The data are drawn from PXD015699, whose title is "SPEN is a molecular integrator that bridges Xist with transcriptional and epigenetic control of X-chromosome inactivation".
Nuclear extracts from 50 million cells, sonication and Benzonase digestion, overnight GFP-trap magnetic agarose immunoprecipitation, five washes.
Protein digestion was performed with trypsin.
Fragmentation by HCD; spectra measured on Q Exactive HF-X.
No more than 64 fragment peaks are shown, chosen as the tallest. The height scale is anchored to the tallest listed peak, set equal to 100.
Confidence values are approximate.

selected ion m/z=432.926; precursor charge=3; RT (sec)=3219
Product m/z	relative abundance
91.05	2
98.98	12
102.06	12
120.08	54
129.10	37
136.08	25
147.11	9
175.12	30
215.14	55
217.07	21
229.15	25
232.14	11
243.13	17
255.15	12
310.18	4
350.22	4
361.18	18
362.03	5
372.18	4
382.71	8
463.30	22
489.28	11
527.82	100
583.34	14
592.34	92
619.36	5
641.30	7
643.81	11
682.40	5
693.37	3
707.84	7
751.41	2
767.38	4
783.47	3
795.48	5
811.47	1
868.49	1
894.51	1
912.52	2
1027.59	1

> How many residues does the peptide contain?
11 residues long.

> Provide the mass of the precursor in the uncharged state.
It comes to 1295.756 Da, via (m/z − 1.00728) × 3.

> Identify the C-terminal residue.
It is arginine (R).

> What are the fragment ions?
102.06: immonium E
175.12: y1
215.14: a2
243.13: b2
255.15: y2-NH3
350.22: y6²⁺
372.18: b3
463.30: y8²⁺
527.82: y9²⁺
583.34: y10-H2O²⁺
592.34: y10²⁺
682.40: y6-NH3
783.47: a7
795.48: y7-NH3
811.47: b7

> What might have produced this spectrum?
1) LEEILRGLTPR (0.98)

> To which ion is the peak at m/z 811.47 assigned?
The peak at m/z 811.47 is the ion b7, which here means the first 7 residues (LEEILRG), charge 1+.

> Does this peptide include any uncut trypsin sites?
1, after R6.